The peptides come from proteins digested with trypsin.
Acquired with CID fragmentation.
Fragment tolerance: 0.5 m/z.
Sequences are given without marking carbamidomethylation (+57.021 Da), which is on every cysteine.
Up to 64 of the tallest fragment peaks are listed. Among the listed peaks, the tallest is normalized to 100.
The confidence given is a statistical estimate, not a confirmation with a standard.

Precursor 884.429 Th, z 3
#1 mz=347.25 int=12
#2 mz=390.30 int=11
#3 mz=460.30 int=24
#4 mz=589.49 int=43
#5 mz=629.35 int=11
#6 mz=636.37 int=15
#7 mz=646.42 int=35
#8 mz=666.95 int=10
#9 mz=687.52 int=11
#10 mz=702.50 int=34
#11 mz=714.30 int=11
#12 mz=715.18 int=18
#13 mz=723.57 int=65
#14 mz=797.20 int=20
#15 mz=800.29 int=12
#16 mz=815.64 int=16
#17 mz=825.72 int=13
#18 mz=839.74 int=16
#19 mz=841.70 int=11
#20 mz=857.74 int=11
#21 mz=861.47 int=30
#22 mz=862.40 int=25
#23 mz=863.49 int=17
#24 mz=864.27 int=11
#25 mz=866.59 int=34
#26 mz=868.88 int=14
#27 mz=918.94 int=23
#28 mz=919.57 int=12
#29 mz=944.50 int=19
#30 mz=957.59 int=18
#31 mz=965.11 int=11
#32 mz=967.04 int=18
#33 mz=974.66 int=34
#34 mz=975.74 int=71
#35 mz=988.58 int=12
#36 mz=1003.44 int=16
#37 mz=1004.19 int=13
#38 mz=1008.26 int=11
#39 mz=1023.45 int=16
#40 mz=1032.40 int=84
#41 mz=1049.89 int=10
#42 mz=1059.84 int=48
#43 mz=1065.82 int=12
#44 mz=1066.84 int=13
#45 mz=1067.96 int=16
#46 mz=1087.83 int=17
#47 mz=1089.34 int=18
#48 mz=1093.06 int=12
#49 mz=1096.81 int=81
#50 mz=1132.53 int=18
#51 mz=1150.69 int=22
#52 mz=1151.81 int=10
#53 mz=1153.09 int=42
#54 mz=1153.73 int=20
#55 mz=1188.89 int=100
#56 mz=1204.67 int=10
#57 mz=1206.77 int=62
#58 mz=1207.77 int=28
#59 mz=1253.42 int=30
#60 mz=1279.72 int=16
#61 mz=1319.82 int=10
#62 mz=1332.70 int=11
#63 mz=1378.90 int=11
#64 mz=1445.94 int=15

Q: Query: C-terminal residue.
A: K, that is, lysine.

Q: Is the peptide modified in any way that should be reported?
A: No, none.

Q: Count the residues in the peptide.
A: The peptide has 22 residues.

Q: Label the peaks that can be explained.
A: b20^2 1188.89, b17^2 1032.40, b18^2 1096.81, b16^2 975.74, b12^2 723.57, y10 1206.77, y9 1059.84, y5 589.49, b19^2 1153.09, b5 646.42, b8 974.66, y6 702.50, b21^2 1253.42, b7 861.47, y10 13C 1207.77, y4 460.30, b15^2 918.94, b13^2 797.20, y8 944.50, b8-NH3 957.59, b18-H2O^2 1087.83, y14^2 839.74, y7 815.64, y18^2 1067.96, b12 1445.94, y3 347.25, b5-NH3 629.35, b11 1332.70, b11^2 666.95, b10 1204.67, y11 1319.82

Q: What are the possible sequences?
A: QNQFQSQIDDQIFDELLELAEK
ID confidence: near certain, 99%

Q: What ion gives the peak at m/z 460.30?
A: m/z 460.30 is assigned as y4, that is, the last 4 residues (LAEK), charge 1+.